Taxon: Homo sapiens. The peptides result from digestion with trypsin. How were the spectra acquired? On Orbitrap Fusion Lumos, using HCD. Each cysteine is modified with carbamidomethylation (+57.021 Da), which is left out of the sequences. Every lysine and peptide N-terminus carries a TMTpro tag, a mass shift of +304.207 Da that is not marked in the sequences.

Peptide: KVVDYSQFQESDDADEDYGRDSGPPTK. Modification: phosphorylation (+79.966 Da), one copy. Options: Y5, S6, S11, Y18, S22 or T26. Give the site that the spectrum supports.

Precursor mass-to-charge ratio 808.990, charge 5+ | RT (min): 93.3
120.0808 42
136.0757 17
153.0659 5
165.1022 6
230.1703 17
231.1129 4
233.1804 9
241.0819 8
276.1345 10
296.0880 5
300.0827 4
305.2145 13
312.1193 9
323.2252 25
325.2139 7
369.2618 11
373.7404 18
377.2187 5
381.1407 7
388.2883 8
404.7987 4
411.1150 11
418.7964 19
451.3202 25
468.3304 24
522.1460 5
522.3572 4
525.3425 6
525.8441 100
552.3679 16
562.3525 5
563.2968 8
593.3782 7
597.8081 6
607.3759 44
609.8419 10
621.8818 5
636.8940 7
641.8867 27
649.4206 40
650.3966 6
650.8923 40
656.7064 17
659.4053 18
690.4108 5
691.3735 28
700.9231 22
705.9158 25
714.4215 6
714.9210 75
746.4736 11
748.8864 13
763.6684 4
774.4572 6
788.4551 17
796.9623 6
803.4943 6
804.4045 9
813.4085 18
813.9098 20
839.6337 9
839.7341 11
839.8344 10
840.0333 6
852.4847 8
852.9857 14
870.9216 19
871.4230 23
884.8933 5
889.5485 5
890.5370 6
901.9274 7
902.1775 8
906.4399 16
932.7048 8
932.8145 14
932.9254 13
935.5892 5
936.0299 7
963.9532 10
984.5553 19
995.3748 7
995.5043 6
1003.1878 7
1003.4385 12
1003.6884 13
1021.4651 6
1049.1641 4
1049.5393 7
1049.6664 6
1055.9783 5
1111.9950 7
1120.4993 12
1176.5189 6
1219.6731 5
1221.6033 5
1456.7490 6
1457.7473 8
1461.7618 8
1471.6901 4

The modified site is S11, giving KVVDYSQFQES[Phospho]DDADEDYGRDSGPPTK. When tested against b6^2 at 650.8923, b7^2 at 714.9210 and b8^2 at 788.4551, the placement at S11 holds and the placement at S6 does not. The ion evidence from b5^2 at 607.3759, b6^2 at 650.8923 and b7^2 at 714.9210 matches a modified S11 and not a modification on Y5. Checked against y10^2 at 691.3735, y12^2 at 813.4085 and y13^2 at 870.9216: S11 fits, no fit for Y18.

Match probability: 99%
Fragment annotation:
451.3202	y1
552.3679	y2
649.4206	y3
325.2139	y3^2
746.4736	y4
373.7404	y4^2
803.4943	y5
609.8419	y9^2
691.3735	y10^2
748.8864	y11^2
813.4085	y12^2
870.9216	y13^2
906.4399	y14^2
963.9532	y15^2
1021.4651	y16^2
369.2618	b1^2
418.7964	b2^2
468.3304	b3^2
525.8441	b4^2
607.3759	b5^2
650.8923	b6^2
714.9210	b7^2
788.4551	b8^2
852.4847	b9^2
804.4045	y12-18^2
1055.9783	y17-98^2
1120.4993	y18-98^2
641.8867	b6-18^2
705.9158	b7-18^2
276.1345	QF internal
120.0808	imm. F
136.0757	imm. Y
305.2145	cleaved tag
813.9098	y12^2 iso1
852.9857	b9^2 iso1
871.4230	y13^2 iso1